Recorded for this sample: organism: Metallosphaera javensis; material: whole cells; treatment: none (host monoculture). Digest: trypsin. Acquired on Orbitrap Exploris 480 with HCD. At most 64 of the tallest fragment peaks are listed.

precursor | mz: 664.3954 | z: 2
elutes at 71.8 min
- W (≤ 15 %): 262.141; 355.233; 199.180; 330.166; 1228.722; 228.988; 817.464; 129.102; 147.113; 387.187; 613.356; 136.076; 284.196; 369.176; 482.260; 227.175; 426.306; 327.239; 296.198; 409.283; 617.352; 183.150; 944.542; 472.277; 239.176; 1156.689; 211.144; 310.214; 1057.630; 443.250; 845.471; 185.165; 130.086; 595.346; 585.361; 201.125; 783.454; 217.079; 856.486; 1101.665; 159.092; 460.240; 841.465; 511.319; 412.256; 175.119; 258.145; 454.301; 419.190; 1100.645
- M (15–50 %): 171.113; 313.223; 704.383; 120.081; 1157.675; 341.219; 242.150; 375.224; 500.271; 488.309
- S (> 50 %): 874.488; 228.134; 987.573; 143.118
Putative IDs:
1. VAGLLGISEILDK, 99%
Mods: none | Elemental formula: C60H106N14O19 | Calculated monoisotopic mass: 1326.7759 Da | Precursor error: +0.3 ppm | Share of listed intensity explained: 77% | Stretches of unproven order: none
Assigned peaks:
147.113  y1
262.141  y2
375.224  y3
488.309  y4
617.352  y5
704.383  y6
817.464  y7
874.488  y8
987.573  y9
1100.645  y10
1157.675  y11
1228.722  y12
171.113  b2
228.134  b3
341.219  b4
454.301  b5
511.319  b6
129.102  y1-H2O
130.086  y1-NH3
856.486  y8-H2O
143.118  a2
313.223  a4
426.306  a5
199.180  internal-LL-CO
201.125  internal-IS
227.175  internal-LL
242.150  internal-AGL
258.145  internal-GIS
284.196  internal-GLL
330.166  internal-ISE
355.233  internal-AGLL
387.187  internal-GISE
443.250  internal-ISEI